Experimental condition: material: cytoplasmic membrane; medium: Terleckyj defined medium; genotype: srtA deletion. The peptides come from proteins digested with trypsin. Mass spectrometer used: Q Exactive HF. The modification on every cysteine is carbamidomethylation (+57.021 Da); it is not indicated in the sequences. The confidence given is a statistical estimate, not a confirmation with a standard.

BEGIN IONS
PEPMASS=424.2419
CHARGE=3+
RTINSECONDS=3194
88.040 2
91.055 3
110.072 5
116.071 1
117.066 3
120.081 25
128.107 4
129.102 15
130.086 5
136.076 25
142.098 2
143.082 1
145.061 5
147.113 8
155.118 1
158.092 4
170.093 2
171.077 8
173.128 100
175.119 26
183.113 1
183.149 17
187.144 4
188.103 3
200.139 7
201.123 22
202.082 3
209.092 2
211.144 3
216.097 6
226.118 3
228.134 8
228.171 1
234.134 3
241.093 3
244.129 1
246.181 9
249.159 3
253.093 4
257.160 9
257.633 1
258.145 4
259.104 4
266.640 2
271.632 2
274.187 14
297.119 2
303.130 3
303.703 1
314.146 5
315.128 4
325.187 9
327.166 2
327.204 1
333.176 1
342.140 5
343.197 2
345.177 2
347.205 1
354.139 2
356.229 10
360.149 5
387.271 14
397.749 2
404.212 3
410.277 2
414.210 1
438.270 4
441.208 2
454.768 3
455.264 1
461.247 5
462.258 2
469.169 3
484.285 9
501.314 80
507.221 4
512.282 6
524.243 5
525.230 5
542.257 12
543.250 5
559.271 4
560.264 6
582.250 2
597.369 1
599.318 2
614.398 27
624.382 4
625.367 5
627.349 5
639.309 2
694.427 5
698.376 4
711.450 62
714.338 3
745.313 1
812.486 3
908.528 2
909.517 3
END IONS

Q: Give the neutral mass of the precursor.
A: 1269.704 Da; that is (m/z − 1.00728) times 3.

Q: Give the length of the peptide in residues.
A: Length: 12 residues.

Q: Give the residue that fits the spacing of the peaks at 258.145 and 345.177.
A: It works out to 87.032, which fits serine (S) (residue mass 87.032).

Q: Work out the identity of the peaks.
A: y1 +R (175.119); y2 +V (274.187); y3 +I (387.271); y4 +N (501.314); y5 +I (614.398); y6 +P (711.450); y6²⁺ (356.229); b2 +SL (201.123); b3 +G (258.145); b4 +S (345.177); b6 +NT (560.264); y1-NH3 (158.092); y2-NH3 (257.160); y4-NH3 (484.285); y5-NH3 (597.369); y6-NH3 (694.427); y7-H2O²⁺ (397.749); y8-H2O (908.528); y8-NH3 (909.517); y8-H2O²⁺ (454.768); y8-NH3²⁺ (455.264); b2-H2O (183.113); b4-H2O (327.166); b5-H2O (441.208); b6-H2O (542.257); b7-H2O (639.309); a2 (173.128); GS-CO internal (117.066); GS internal (145.061); PI-CO internal (183.149); NT-CO internal (188.103); IN-CO internal (200.139); SN internal (202.082); PI internal (211.144); NT internal (216.097); IN internal (228.134); GSN-H2O internal (241.093); GSN internal (259.104); SNT internal (303.130); PIN internal (325.187); NIV internal (327.204); GSNT internal (360.149); PINI internal (438.270)

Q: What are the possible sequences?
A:
1. SLGSNTPINIVR 0.99
Likely interfering peptide: DKVTDFYLDHTDVK, charge 4, m/z 424.71; its peaks: y1 (147.113); b2 (244.129); y2 (246.181); b3 (343.197); y4 (462.258); b5 (559.271); y5 (599.318); y6 (714.338)